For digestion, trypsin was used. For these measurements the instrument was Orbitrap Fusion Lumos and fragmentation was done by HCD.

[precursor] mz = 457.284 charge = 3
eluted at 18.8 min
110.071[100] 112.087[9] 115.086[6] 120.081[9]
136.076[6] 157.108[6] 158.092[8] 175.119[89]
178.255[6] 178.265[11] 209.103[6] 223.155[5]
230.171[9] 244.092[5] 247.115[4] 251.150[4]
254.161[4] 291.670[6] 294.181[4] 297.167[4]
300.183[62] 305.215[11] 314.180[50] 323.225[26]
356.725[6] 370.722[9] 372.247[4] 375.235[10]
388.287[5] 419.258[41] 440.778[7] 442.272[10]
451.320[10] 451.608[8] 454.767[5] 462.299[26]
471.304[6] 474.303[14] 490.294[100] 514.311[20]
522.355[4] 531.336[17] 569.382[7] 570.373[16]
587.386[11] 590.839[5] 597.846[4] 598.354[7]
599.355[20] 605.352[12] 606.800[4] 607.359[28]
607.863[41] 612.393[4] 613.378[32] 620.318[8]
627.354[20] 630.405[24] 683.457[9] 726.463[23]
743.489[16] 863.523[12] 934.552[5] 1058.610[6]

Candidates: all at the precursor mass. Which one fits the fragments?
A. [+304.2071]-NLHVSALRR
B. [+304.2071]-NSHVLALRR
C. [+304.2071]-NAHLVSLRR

C = [+304.2071]-NAHLVSLRR.

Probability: 99%
Ion assignments:
175.119 → y1
531.336 → y4
630.405 → y5
743.489 → y6
372.247 → y6++
440.778 → y7++
419.258 → b1
490.294 → b2
627.354 → b3
314.180 → b3++
370.722 → b4++
157.108 → y1-H2O
158.092 → y1-NH3
514.311 → y4-NH3
612.393 → y5-H2O
613.378 → y5-NH3
726.463 → y6-NH3
863.523 → y7-NH3
934.552 → y8-NH3
454.767 → b6-H2O++
462.299 → a2
599.355 → a3
451.608 → precursor-NH3+++
209.103 → internal-AH
223.155 → internal-HL-CO
251.150 → internal-HL
110.071 → imm H
112.087 → imm R-NH3
305.215 → intact tag